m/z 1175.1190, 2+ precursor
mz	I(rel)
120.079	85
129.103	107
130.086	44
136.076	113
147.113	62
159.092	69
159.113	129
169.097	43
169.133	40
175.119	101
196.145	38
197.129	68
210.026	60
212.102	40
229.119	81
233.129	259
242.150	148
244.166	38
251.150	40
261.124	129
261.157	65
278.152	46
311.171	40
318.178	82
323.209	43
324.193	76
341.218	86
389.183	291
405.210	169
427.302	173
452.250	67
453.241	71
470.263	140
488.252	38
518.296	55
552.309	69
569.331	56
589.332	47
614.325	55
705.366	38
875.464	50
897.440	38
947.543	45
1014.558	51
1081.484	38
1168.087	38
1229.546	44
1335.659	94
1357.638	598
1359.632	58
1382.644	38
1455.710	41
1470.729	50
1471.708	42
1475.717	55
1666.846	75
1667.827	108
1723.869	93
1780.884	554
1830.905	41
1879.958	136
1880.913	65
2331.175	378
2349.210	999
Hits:
1. QIVEVGGPVIPSFEGGATALSGGGK plus a sodium ion in place of a proton (+21.982 Da), site not determined (confidence 0.90)
Source protein: Methane monooxygenase (MELA_02441, A0A564ZMG2)
Annotation:
imm(F): 120.079
y1-H2O: 129.103
y1-NH3: 130.086
y1: 147.113
int(PV-CO): 169.133
int(PV): 197.129
int(GGP): 212.102
int(VE): 229.119
b2: 242.150
y3: 261.157
int(VGGP): 311.171
y4: 318.178
b3-H2O: 323.209
b3-NH3: 324.193
b3: 341.218
y5: 405.210
b4-H2O: 452.250
b4-NH3: 453.241
b4: 470.263
y6: 518.296
b5-NH3: 552.309
b5: 569.331
y7: 589.332
y11: 875.464
y15: 1357.638
y16: 1470.729
y18: 1666.846
y19: 1723.869
y20: 1780.884
y21: 1879.958
precursor: 2349.210

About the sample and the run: Sample origin: Candidatus Methylomirabilis lanthanidiphila. Conditions of this sample: material: enriched S-layer patches from bioreactor enrichment culture; medium: nitrite mineral medium with methane; extract: S-layer enrichment (SDS boiling, ultracentrifugation). Digestion protease: trypsin. Recorded on Q Exactive.